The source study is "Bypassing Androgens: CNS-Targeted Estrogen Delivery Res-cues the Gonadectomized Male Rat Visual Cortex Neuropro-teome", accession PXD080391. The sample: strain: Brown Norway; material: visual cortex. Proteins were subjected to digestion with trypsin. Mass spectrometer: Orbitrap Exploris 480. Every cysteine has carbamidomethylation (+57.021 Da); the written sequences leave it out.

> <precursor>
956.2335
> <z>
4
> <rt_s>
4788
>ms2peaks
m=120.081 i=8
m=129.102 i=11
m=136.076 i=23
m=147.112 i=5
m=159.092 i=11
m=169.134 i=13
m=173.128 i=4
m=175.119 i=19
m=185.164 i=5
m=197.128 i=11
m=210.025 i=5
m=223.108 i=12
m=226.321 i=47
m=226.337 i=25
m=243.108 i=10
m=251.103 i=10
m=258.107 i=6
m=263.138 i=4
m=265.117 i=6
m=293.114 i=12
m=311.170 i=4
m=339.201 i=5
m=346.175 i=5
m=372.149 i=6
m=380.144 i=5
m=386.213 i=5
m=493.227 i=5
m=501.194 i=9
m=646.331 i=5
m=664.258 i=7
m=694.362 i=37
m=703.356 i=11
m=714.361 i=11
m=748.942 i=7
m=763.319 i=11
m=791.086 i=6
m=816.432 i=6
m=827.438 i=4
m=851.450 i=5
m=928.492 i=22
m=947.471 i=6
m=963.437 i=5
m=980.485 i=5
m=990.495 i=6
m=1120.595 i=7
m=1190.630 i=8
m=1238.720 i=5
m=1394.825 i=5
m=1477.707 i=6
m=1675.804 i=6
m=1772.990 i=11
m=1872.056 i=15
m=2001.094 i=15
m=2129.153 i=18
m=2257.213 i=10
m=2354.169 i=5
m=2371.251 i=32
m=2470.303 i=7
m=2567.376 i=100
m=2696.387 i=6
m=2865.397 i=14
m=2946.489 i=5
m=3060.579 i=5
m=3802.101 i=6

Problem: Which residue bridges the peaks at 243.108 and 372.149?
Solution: Peak-to-peak difference 129.041; matches glutamate (E), residue mass 129.043.

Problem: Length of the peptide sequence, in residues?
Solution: Residue count: 33.

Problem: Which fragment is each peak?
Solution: 175.119 -> y1 +R, 646.331 -> y5, 703.356 -> y6 +G, 816.432 -> y7 +L, 1238.720 -> y11, 1394.825 -> y12 +R, 1772.990 -> y15 +NYT, 1872.056 -> y16 +V, 2001.094 -> y17 +E, 2129.153 -> y18 +Q, 2257.213 -> y19 +Q, 2371.251 -> y20 +N, 791.086 -> y20^3, 2470.303 -> y21 +V, 2567.376 -> y22 +P, 2696.387 -> y23 +E, 2946.489 -> y25 +SY, 243.108 -> b3 +GGQ, 372.149 -> b4 +E, 501.194 -> b5 +E, 664.258 -> b6 +Y, 763.319 -> b7 +V, 963.437 -> b9 +LS, 1120.595 -> y19-NH3^2, 169.134 -> internal-PV-CO, 197.128 -> internal-PV, 223.108 -> internal-SY-CO, 251.103 -> internal-SY, 258.107 -> internal-QE, 263.138 -> internal-YV, 265.117 -> internal-YT, 293.114 -> internal-EY, 311.170 -> internal-PVN, 380.144 -> internal-SYE, 493.227 -> internal-LSYE, 136.076 -> imm. Y

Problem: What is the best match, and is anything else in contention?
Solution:
* GGQEEYVLSYEPVNQQEVNYTRPVIILGPMKDR [confident]

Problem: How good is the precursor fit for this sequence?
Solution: The deviation from the calculated m/z of 956.2346 is -1.2 ppm.

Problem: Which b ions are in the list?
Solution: b3, b4, b5, b6, b7 and b9.